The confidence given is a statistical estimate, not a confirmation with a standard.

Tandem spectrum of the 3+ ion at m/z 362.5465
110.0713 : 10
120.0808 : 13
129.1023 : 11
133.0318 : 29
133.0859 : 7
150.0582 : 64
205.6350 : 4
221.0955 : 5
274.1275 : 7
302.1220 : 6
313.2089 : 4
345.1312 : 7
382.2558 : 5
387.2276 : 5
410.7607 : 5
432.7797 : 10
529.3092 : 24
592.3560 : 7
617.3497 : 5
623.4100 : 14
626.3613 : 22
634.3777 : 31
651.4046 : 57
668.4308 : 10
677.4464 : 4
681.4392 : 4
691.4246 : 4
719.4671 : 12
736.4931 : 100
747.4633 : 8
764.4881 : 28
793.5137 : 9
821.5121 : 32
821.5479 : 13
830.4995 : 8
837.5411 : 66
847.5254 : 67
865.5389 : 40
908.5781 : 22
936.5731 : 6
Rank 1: RPRIAGITAM (0.99)
Theoretical neutral mass: 1084.6175 Da | Mass error: +0.1 ppm | Intensity explained: 65% | Backbone bonds with an ion: 5 of 9 | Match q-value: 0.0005 | Source protein: Conserved oligomeric Golgi complex subunit 2 (COG2, Q14746) | Organism: Homo sapiens | Stretches of unproven order: R1-R3, I4-G6
Peak labels:
y1: 150.0582
b3++: 205.6350
y2: 221.0955
a6: 623.4100
b6-NH3: 634.3777
b6: 651.4046
a7: 736.4931
b7-NH3: 747.4633
b7: 764.4881
a8: 837.5411
b8-H2O: 847.5254
b8: 865.5389
a9: 908.5781
b9: 936.5731

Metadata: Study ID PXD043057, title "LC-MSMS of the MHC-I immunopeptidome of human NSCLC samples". Taxon: Homo sapiens. Conditions of this sample: material: lung tumor tissue; clinical group: non-small cell lung carcinoma; extract: MHC class I immunoprecipitation (W6/32), eluted peptides. No protease was used to prepare these peptides. Instrument: orbitrap.